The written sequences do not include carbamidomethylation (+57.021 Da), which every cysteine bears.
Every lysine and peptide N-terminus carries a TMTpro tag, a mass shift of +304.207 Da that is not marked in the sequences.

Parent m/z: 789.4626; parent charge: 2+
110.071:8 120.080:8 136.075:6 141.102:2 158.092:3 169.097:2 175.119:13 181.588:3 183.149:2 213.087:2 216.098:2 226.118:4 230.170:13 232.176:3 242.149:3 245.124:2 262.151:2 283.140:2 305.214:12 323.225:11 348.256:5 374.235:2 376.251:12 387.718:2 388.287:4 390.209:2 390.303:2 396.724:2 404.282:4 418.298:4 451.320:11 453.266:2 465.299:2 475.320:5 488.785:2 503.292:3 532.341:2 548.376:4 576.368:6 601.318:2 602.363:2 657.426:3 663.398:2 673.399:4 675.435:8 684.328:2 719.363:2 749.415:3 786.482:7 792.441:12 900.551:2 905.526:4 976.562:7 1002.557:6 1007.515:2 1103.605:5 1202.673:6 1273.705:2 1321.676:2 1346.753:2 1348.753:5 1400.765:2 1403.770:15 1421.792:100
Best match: AVTSEIAVLQSR (99%)
PTMs: only the fixed ones
Molecular formula: C62[13C]7H121N17[15N]2O22
Calculated mass: 1576.9109 Da
Source protein: Dolichyl-diphosphooligosaccharide--protein glycosyltransferase subunit 1 (Rpn1, Q91YQ5)
Protein positions: 526-537
Neutral mass: 1576.911 Da
Residues whose order the peaks leave open: none
Ions assigned:
  158.092 y1-NH3+
  175.119 y1+
  245.124 y2-NH3+
  262.151 y2+
  305.214 cleaved tag
  348.256 a1+
  376.251 b1+
  390.209 y3+
  475.320 b2+
  503.292 y4+
  548.376 a3+
  576.368 b3+
  602.363 y5+
  663.398 b4+
  673.399 y6+
  786.482 y7+
  792.441 b5+
  905.526 b6+
  976.562 b7+
  1002.557 y9+
  1103.605 y10+
  1202.673 y11+

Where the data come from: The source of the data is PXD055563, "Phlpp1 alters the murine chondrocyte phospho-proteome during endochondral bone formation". The sample comes from Mus musculus. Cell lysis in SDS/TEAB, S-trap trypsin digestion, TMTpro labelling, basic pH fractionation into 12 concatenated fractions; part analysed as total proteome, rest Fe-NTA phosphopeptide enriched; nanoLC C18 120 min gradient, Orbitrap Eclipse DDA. Sample details: material: chondrocytes; extract: total protein (unenriched); fraction: 05. Digestion protease: trypsin.